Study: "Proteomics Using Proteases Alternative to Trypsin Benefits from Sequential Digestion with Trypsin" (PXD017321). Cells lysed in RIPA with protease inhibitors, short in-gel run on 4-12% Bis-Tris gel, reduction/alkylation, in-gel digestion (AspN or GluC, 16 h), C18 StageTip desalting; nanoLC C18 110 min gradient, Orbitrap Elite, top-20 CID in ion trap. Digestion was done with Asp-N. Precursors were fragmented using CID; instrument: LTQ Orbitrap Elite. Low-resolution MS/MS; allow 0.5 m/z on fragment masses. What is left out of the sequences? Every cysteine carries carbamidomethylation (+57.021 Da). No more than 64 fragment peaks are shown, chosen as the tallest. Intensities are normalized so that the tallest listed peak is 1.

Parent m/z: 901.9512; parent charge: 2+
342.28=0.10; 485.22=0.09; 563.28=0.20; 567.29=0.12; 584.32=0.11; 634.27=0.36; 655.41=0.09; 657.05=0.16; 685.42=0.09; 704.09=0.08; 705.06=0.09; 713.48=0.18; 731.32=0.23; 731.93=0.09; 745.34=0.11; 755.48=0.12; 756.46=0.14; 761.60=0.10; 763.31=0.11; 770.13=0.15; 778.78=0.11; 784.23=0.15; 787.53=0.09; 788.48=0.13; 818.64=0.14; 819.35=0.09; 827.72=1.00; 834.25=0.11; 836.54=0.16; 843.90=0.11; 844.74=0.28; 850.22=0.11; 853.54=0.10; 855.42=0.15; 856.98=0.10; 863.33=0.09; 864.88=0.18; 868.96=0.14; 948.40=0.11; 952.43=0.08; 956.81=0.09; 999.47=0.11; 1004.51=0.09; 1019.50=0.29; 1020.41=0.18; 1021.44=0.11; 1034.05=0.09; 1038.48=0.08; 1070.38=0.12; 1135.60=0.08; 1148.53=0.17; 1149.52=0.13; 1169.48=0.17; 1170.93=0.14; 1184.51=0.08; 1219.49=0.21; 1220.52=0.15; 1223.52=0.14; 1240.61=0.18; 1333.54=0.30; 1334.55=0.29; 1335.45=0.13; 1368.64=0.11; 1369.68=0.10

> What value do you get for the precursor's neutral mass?
With 1.00728 as the proton mass, (m/z − 1.00728) × 2 = 1801.888 Da.

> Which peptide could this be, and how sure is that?
DLLKNAEANAEAKGLDM, confident

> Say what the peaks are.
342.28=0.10 [b3]; 485.22=0.09 [?]; 563.28=0.20 [y5]; 567.29=0.12 [b5-NH3]; 584.32=0.11 [b5]; 634.27=0.36 [y6]; 655.41=0.09 [b6]; 657.05=0.16 [?]; 685.42=0.09 [?]; 704.09=0.08 [?]; 705.06=0.09 [?]; 713.48=0.18 [?]; 731.32=0.23 [y14++]; 731.93=0.09 [?]; 745.34=0.11 [y7-H2O]; 755.48=0.12 [?]; 756.46=0.14 [a7]; 761.60=0.10 [?]; 763.31=0.11 [y7]; 770.13=0.15 [?]; 778.78=0.11 [?]; 784.23=0.15 [?]; 787.53=0.09 [?]; 788.48=0.13 [?]; 818.64=0.14 [?]; 819.35=0.09 [?]; 827.72=1.00 [b16++]; 834.25=0.11 [y8]; 836.54=0.16 [?]; 843.90=0.11 [?]; 844.74=0.28 [?]; 850.22=0.11 [?]; 853.54=0.10 [?]; 855.42=0.15 [b8]; 856.98=0.10 [?]; 863.33=0.09 [?]; 864.88=0.18 [?]; 868.96=0.14 [?]; 948.40=0.11 [y9]; 952.43=0.08 [b9-NH3]; 956.81=0.09 [?]; 999.47=0.11 [?]; 1004.51=0.09 [?]; 1019.50=0.29 [y10]; 1020.41=0.18 [y10 13C]; 1021.44=0.11 [?]; 1034.05=0.09 [?]; 1038.48=0.08 [?]; 1070.38=0.12 [?]; 1135.60=0.08 [?]; 1148.53=0.17 [y11]; 1149.52=0.13 [y11 13C]; 1169.48=0.17 [b11]; 1170.93=0.14 [?]; 1184.51=0.08 [?]; 1219.49=0.21 [y12]; 1220.52=0.15 [y12 13C]; 1223.52=0.14 [b12-NH3]; 1240.61=0.18 [b12]; 1333.54=0.30 [y13]; 1334.55=0.29 [y13 13C]; 1335.45=0.13 [?]; 1368.64=0.11 [b13]; 1369.68=0.10 [b13 13C]

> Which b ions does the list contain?
b3, b5, b6, b8, b11, b12, b13 and b16.